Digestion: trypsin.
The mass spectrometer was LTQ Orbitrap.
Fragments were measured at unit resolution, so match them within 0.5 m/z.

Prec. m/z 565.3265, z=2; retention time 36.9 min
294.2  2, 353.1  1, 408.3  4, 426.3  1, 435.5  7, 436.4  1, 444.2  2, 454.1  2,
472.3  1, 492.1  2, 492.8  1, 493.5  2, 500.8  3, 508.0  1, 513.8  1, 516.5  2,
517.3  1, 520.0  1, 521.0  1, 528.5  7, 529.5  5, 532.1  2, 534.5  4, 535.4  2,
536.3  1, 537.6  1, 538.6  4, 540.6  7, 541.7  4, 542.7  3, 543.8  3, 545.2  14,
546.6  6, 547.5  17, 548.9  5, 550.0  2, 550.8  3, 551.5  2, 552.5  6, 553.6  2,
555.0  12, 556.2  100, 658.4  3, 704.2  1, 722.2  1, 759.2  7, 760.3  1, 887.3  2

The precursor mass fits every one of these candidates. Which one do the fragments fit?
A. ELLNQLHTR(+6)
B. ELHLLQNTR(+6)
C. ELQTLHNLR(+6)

Candidate C.

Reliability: 0.99
Peak assignments: 408.3 -> y3+; 545.2 -> y4+; 658.4 -> y5+; 759.2 -> y6+; 887.3 -> y7+; 500.8 -> y8++; 556.2 -> parent-H2O++; 760.3 -> y6+ isotope